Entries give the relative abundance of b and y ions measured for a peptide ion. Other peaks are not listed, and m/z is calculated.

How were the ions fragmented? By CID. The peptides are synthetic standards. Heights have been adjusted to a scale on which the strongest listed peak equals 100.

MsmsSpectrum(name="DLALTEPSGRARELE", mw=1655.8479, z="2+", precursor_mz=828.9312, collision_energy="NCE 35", mz=[261.145, 300.155, 413.239, 459.244, 507.770, 514.287, 546.288, 556.291, 572.291, 617.325, 622.815, 634.341, 643.330, 679.357, 698.863, 714.876, 755.405, 771.418, 773.426, 830.448, 884.436, 917.480, 1014.533, 1040.537, 1111.574, 1143.575, 1244.623, 1267.675, 1357.707, 1396.718, 1428.744], i=[0.3, 3.8, 1.0, 0.5, 24.2, 1.2, 1.5, 0.2, 1.7, 4.2, 2.1, 5.7, 2.0, 3.0, 14.4, 5.1, 10.5, 100.0, 1.3, 0.1, 0.2, 0.4, 6.5, 1.9, 0.8, 1.0, 1.4, 0.3, 0.3, 0.1, 0.1], ann=["y(2)", "b(3)", "b(4)", "y(8)++", "y(9)++", "b(5)", "y(4)", "b(11)++", "y(10)++", "y(5)", "y(11)++", "b(12)++", "b(6)", "y(12)++", "b(13)++", "y(13)++", "b(14)++", "y(14)++", "y(6)", "y(7)", "b(9)", "y(8)", "y(9)", "b(10)", "b(11)", "y(10)", "y(11)", "b(12)", "y(12)", "b(13)", "y(13)"])

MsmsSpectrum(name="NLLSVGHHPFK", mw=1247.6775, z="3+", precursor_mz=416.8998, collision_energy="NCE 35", mz=[147.113, 196.121, 228.134, 264.650, 294.181, 333.180, 341.218, 361.203, 361.690, 391.234, 411.224, 428.250, 429.733, 454.741, 478.259, 511.283, 527.319, 528.293, 551.793, 567.825, 584.340, 665.352, 721.399, 722.373, 821.442, 908.474], i=[0.2, 0.2, 8.8, 0.4, 0.2, 0.6, 3.6, 0.1, 2.3, 2.5, 4.2, 0.2, 0.2, 15.0, 0.1, 100.0, 0.1, 0.6, 0.9, 4.6, 0.1, 0.1, 0.1, 0.4, 0.1, 0.1], ann=["y(1)", "y(3)++", "b(2)", "y(4)++", "y(2)", "y(5)++", "b(3)", "b(7)++", "y(6)++", "y(3)", "y(7)++", "b(4)", "b(8)++", "y(8)++", "b(9)++", "y(9)++", "b(5)", "y(4)", "b(10)++", "y(10)++", "b(6)", "y(5)", "b(7)", "y(6)", "y(7)", "y(8)"])

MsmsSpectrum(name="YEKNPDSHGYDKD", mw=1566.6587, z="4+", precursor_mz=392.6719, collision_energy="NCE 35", mz=[134.045, 211.108, 245.442, 262.140, 268.129, 270.619, 293.113, 299.129, 312.795, 324.479, 345.146, 374.169, 377.167, 383.160, 411.175, 417.685, 421.208, 425.858, 436.183, 468.872, 486.215, 517.215, 535.251, 540.230, 574.236, 596.257, 597.251, 632.304, 638.284, 653.770, 734.310, 821.342, 971.422], i=[2.2, 0.1, 2.0, 2.8, 2.6, 0.3, 7.1, 5.8, 2.9, 4.9, 100.0, 7.7, 16.2, 4.8, 22.0, 0.8, 2.7, 58.3, 2.4, 46.3, 5.2, 34.1, 14.9, 6.1, 5.0, 0.4, 4.0, 0.5, 0.2, 1.6, 0.1, 0.2, 0.1], ann=["y(1)", "b(3)++", "y(6)+++", "y(2)", "b(4)++", "y(4)++", "b(2)", "y(5)++", "y(8)+++", "b(8)+++", "y(9)+++", "b(6)++", "y(3)", "y(10)+++", "y(7)++", "b(7)++", "b(3)", "y(11)+++", "b(11)+++", "y(12)+++", "b(8)++", "y(9)++", "b(4)", "y(4)", "y(10)++", "b(10)++", "y(5)", "b(5)", "y(11)++", "b(11)++", "y(6)", "y(7)", "b(8)"])

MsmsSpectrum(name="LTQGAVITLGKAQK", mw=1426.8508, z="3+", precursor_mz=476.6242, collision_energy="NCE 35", mz=[138.089, 147.113, 215.139, 237.655, 266.166, 275.171, 322.708, 343.198, 346.208, 373.232, 400.219, 429.774, 474.303, 479.308, 514.827, 531.325, 541.832, 543.338, 570.325, 577.351, 607.367, 641.380, 644.409, 657.891, 683.409, 745.457, 784.456, 858.541, 897.540, 954.562, 957.609, 1028.646, 1085.668, 1153.694], i=[0.1, 0.1, 8.1, 0.1, 0.1, 0.1, 0.4, 0.7, 0.7, 1.5, 1.0, 1.6, 0.1, 0.2, 1.7, 2.1, 0.1, 17.3, 0.4, 0.1, 100.0, 0.9, 0.7, 13.5, 0.3, 1.0, 0.2, 0.4, 0.1, 0.1, 0.1, 0.1, 0.1, 0.1], ann=["y(2)++", "y(1)", "b(2)", "y(4)++", "y(5)++", "y(2)", "y(6)++", "b(3)", "y(3)", "y(7)++", "b(4)", "y(8)++", "y(4)", "y(9)++", "y(10)++", "y(5)", "b(11)++", "y(11)++", "b(6)", "b(12)++", "y(12)++", "b(13)++", "y(6)", "y(13)++", "b(7)", "y(7)", "b(8)", "y(8)", "b(9)", "b(10)", "y(9)", "y(10)", "y(11)", "b(12)"])

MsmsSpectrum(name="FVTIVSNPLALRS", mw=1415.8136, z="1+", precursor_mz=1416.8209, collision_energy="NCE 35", mz=[446.272, 461.276, 559.356, 560.344, 647.376, 656.409, 761.419, 770.452, 857.484, 858.472, 956.552, 971.556, 1042.593, 1069.636, 1155.677, 1170.684, 1269.753, 1311.778], i=[1.9, 1.7, 0.6, 1.2, 0.9, 18.9, 2.3, 8.2, 6.3, 2.5, 4.7, 1.2, 5.0, 12.7, 3.6, 7.6, 4.6, 100.0], ann=["y(4)", "b(4)", "y(5)", "b(5)", "b(6)", "y(6)", "b(7)", "y(7)", "y(8)", "b(8)", "y(9)", "b(9)", "b(10)", "y(10)", "b(11)", "y(11)", "y(12)", "b(12)"])

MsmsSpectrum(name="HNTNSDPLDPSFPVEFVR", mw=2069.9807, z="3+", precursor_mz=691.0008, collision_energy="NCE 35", mz=[211.132, 234.104, 252.109, 274.187, 325.187, 335.133, 353.157, 373.713, 383.659, 421.256, 440.201, 447.248, 467.200, 497.715, 539.290, 546.241, 550.298, 554.232, 589.757, 596.803, 649.367, 653.346, 663.291, 669.259, 701.872, 746.420, 759.385, 761.352, 766.311, 825.873, 859.923, 879.396, 893.488, 899.408, 910.447, 948.942, 967.468, 980.520, 994.422, 1077.573, 1091.475, 1178.507, 1192.600, 1305.684, 1325.576], i=[1.3, 0.7, 1.2, 1.6, 4.5, 2.3, 1.7, 13.8, 9.2, 4.3, 6.3, 7.0, 3.1, 8.3, 100.0, 8.3, 6.3, 6.0, 10.3, 23.6, 8.3, 11.0, 54.9, 43.7, 3.3, 41.8, 4.3, 7.4, 9.8, 2.7, 5.1, 28.4, 9.7, 3.0, 1.9, 5.9, 1.7, 6.9, 54.4, 23.9, 0.7, 2.1, 3.7, 0.3, 3.2], ann=["y(3)++", "b(4)++", "b(2)", "y(2)", "y(5)++", "b(6)++", "b(3)", "y(6)++", "b(7)++", "y(3)", "b(8)++", "y(7)++", "b(4)", "b(9)++", "y(9)++", "b(10)++", "y(4)", "b(5)", "b(11)++", "y(10)++", "y(5)", "y(11)++", "b(12)++", "b(6)", "y(12)++", "y(6)", "y(13)++", "b(14)++", "b(7)", "b(15)++", "y(15)++", "b(8)", "y(7)", "b(16)++", "y(16)++", "b(17)++", "y(17)++", "y(8)", "b(9)", "y(9)", "b(10)", "b(11)", "y(10)", "y(11)", "b(12)"])

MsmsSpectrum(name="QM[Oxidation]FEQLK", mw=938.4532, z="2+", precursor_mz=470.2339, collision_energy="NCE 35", mz=[147.113, 259.153, 260.197, 276.101, 332.687, 388.255, 406.205, 423.170, 517.298, 552.212, 664.366, 680.271, 793.355, 811.402], i=[13.7, 53.0, 31.8, 6.8, 2.9, 51.8, 42.3, 1.6, 48.9, 2.9, 100.0, 1.5, 4.2, 2.4], ann=["y(1)", "y(4)++", "y(2)", "b(2)", "y(5)++", "y(3)", "y(6)++", "b(3)", "y(4)", "b(4)", "y(5)", "b(5)", "b(6)", "y(6)"])

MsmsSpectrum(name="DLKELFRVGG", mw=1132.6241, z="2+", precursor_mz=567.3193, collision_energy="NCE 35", mz=[229.118, 232.129, 268.153, 300.174, 357.213, 373.708, 388.230, 389.216, 451.758, 453.264, 486.256, 501.293, 509.806, 529.803, 535.299, 599.340, 648.383, 746.408, 777.425, 902.509, 905.520, 1001.578, 1018.604, 1058.599], i=[1.9, 1.3, 0.2, 0.1, 3.4, 0.5, 12.2, 2.1, 8.3, 77.2, 17.3, 8.5, 100.0, 3.0, 35.9, 7.5, 58.7, 4.4, 98.1, 3.6, 9.5, 0.2, 0.1, 0.1], ann=["b(2)", "y(3)", "y(5)++", "b(5)++", "b(3)", "b(6)++", "y(4)", "y(7)++", "b(7)++", "y(8)++", "b(4)", "b(8)++", "y(9)++", "b(9)++", "y(5)", "b(5)", "y(6)", "b(6)", "y(7)", "b(7)", "y(8)", "b(8)", "y(9)", "b(9)"])

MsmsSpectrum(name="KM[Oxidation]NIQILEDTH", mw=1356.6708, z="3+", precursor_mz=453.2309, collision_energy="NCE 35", mz=[129.066, 156.077, 251.101, 252.136, 257.124, 276.138, 307.643, 316.165, 364.185, 372.151, 372.707, 390.181, 428.214, 429.249, 493.771, 501.194, 503.265, 541.777, 551.284, 601.808, 614.278, 615.295, 631.323, 727.362, 744.407, 855.421, 857.491, 986.534], i=[3.4, 69.1, 3.0, 2.8, 6.4, 1.1, 50.1, 50.4, 32.5, 15.0, 57.0, 3.7, 21.0, 100.0, 22.5, 87.2, 18.1, 4.3, 13.4, 11.0, 95.5, 62.5, 33.4, 38.6, 36.0, 0.5, 1.5, 0.1], ann=["y(2)++", "y(1)", "y(4)++", "b(4)++", "y(2)", "b(2)", "y(5)++", "b(5)++", "y(6)++", "y(3)", "b(6)++", "b(3)", "y(7)++", "b(7)++", "b(8)++", "y(4)", "b(4)", "y(9)++", "b(9)++", "b(10)++", "y(5)", "y(10)++", "b(5)", "y(6)", "b(6)", "y(7)", "b(7)", "b(8)"])

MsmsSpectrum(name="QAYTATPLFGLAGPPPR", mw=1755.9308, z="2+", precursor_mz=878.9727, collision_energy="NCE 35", mz=[272.172, 363.166, 369.224, 456.259, 464.214, 466.277, 523.299, 535.251, 561.327, 594.336, 611.851, 636.299, 647.369, 697.893, 707.420, 733.352, 764.441, 779.425, 814.943, 846.436, 911.510, 993.504, 1024.594, 1050.526, 1121.647, 1163.609, 1222.694, 1234.647, 1291.668, 1293.731, 1388.721, 1394.779, 1485.774, 1557.842, 1582.826, 1628.880], i=[0.3, 3.9, 1.0, 0.4, 2.1, 9.2, 15.8, 3.7, 3.3, 8.9, 1.3, 10.7, 0.2, 0.6, 2.8, 0.2, 16.4, 5.8, 0.8, 3.1, 8.6, 4.0, 1.8, 1.3, 100.0, 3.7, 33.2, 7.5, 5.1, 9.3, 0.7, 8.9, 0.2, 2.6, 0.1, 0.1], ann=["y(2)", "b(3)", "y(3)", "y(9)++", "b(4)", "y(4)", "y(5)", "b(5)", "y(11)++", "y(6)", "y(12)++", "b(6)", "y(13)++", "y(14)++", "y(7)", "b(7)", "y(8)", "y(15)++", "y(16)++", "b(8)", "y(9)", "b(9)", "y(10)", "b(10)", "y(11)", "b(11)", "y(12)", "b(12)", "b(13)", "y(13)", "b(14)", "y(14)", "b(15)", "y(15)", "b(16)", "y(16)"])

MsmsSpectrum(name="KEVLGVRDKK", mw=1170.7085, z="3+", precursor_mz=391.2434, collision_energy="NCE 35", mz=[138.108, 147.113, 179.110, 258.145, 264.163, 273.672, 275.208, 313.697, 323.206, 351.716, 357.213, 391.748, 408.259, 449.261, 457.793, 513.309, 522.314, 546.336, 645.404, 815.510, 897.515], i=[0.3, 10.5, 0.9, 5.0, 0.2, 3.9, 28.0, 23.1, 2.9, 3.3, 1.0, 0.9, 1.4, 100.0, 11.4, 67.0, 80.7, 1.4, 0.2, 0.5, 3.2], ann=["y(2)++", "y(1)", "b(3)++", "b(2)", "b(5)++", "y(4)++", "y(2)", "b(6)++", "y(5)++", "y(6)++", "b(3)", "b(7)++", "y(7)++", "b(8)++", "y(8)++", "b(9)++", "y(9)++", "y(4)", "y(5)", "y(7)", "b(8)"])

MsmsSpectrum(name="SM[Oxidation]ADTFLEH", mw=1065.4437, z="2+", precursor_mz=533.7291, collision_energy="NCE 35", mz=[156.077, 235.075, 273.140, 285.119, 306.112, 381.177, 398.203, 416.695, 421.139, 490.213, 522.186, 545.272, 646.320, 669.255, 761.346, 782.339, 832.384, 911.382, 979.419], i=[2.5, 28.7, 0.1, 3.8, 9.5, 0.1, 9.1, 0.2, 9.9, 7.8, 4.3, 10.7, 17.9, 2.6, 26.7, 2.5, 100.0, 4.2, 0.1], ann=["y(1)", "b(2)", "y(4)++", "y(2)", "b(3)", "y(6)++", "y(3)", "y(7)++", "b(4)", "y(8)++", "b(5)", "y(4)", "y(5)", "b(6)", "y(6)", "b(7)", "y(7)", "b(8)", "y(8)"])

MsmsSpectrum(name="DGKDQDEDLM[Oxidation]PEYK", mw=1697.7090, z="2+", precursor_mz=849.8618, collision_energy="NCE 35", mz=[301.151, 310.176, 416.178, 439.219, 452.170, 456.213, 508.712, 536.271, 544.236, 578.247, 582.230, 630.756, 642.277, 659.263, 683.307, 695.277, 763.838, 776.809, 788.306, 792.348, 796.391, 903.333, 911.418, 1016.417, 1040.460, 1155.487, 1163.452, 1260.505, 1283.546, 1389.547, 1398.573, 1552.611], i=[3.1, 22.1, 11.6, 1.9, 0.2, 0.3, 0.5, 100.0, 9.2, 0.4, 0.3, 0.4, 4.2, 31.0, 21.3, 0.8, 18.9, 2.4, 13.9, 86.4, 43.0, 33.7, 20.4, 12.4, 37.3, 20.1, 56.0, 0.8, 12.1, 13.2, 28.0, 5.3], ann=["b(3)", "y(2)", "b(4)", "y(3)", "b(8)++", "y(7)++", "b(9)++", "y(4)", "b(5)", "y(9)++", "b(10)++", "b(11)++", "y(10)++", "b(6)", "y(5)", "b(12)++", "y(12)++", "b(13)++", "b(7)", "y(13)++", "y(6)", "b(8)", "y(7)", "b(9)", "y(8)", "y(9)", "b(10)", "b(11)", "y(10)", "b(12)", "y(11)", "b(13)"])